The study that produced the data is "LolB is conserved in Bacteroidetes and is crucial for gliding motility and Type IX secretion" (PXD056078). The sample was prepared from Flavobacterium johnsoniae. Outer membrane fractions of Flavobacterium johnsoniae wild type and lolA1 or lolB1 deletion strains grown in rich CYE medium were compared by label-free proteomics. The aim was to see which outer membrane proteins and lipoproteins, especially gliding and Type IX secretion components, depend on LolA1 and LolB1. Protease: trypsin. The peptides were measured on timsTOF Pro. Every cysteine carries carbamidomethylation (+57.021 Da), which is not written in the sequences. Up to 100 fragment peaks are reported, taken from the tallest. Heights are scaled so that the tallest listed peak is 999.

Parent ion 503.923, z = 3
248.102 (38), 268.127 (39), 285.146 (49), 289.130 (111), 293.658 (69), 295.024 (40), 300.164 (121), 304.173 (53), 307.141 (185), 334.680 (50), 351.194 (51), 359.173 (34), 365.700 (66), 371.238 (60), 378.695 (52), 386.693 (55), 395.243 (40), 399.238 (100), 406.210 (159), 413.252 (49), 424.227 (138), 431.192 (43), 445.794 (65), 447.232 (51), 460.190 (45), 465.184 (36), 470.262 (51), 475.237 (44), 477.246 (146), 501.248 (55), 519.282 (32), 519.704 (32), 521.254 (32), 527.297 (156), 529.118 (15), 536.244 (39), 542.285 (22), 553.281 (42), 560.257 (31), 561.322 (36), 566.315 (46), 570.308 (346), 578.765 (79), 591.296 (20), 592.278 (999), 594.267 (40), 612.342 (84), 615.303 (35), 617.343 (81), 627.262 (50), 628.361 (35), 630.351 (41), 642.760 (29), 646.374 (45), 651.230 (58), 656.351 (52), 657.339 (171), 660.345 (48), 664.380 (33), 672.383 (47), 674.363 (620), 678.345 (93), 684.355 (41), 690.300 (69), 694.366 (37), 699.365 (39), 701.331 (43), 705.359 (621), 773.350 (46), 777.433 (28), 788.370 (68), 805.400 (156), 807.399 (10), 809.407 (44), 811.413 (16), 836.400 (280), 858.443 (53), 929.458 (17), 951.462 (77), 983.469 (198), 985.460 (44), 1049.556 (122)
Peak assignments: y2-H2O = 289.13, b3 = 300.16, y2 = 307.14, a4 = 371.24, b4 = 399.24, y3 = 406.21, KGVQ internal = 413.25, MLDA internal = 431.19, y4 = 477.25, b5 = 527.30, y5 = 592.28, b6-H2O = 656.35, b6-NH3 = 657.34, b6 = 674.36, y6 = 705.36, b7-NH3 = 788.37, b7 = 805.40, y7 = 836.40, y8 = 983.47
Shortlist:
1. NKGVQFMLDAVCK - firm, 99%
Mods: only the fixed ones | Formula: C65H108N18O19S2 | Theoretical neutral mass: 1508.7480 Da | Explained intensity: 57% | From protein: Elongation factor G (fusA, A0A1M5L9A9) | Position in protein: 277-289 | Taxon: Flavobacterium johnsoniae | Order taken from the database: N1-G3, C12-K13